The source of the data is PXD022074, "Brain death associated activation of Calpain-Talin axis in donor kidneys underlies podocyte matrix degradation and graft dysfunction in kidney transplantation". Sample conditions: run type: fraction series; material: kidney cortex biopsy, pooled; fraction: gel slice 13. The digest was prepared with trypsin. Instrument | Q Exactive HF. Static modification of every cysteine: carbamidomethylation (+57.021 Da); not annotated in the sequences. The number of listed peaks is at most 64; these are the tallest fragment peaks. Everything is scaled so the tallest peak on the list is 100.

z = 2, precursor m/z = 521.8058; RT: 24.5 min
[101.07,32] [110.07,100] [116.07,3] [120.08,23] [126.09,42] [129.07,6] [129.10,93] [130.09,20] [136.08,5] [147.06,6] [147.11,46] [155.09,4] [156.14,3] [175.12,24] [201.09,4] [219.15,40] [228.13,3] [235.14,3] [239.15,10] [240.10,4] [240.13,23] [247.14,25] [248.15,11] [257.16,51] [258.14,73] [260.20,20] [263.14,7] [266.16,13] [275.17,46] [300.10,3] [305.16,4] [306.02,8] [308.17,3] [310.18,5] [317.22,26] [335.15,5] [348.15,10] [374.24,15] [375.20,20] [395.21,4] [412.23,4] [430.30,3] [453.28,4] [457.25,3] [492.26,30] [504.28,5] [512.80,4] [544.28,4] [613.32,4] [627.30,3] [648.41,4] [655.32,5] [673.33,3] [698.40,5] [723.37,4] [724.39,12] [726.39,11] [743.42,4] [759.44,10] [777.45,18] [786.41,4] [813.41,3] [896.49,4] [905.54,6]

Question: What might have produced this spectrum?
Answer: HKEAFLK(+42.01)K (prob. 0.90)

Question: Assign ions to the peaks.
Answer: Imm-H = 110.07; Imm-F = 120.08; Imm-K(ac)-NH3 = 126.09; y1-H2O = 129.10; y1-NH3 = 130.09; y1 = 147.11; b2-H2O = 248.15; b2 = 266.16; y2 = 317.22; b3 = 395.21; y3 = 430.30; y7++ = 453.28; prec-H2O++ = 512.80; b5 = 613.32; y5 = 648.41; a6 = 698.40; b6 = 726.39; y6-H2O = 759.44; y6 = 777.45; b7 = 896.49; y7 = 905.54

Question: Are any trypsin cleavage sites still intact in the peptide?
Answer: Yes, 1; the enzyme did not cut after K2.

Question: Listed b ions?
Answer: b2, b3, b5, b6 and b7.

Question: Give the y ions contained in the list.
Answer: y1, y2, y3, y5, y6 and y7.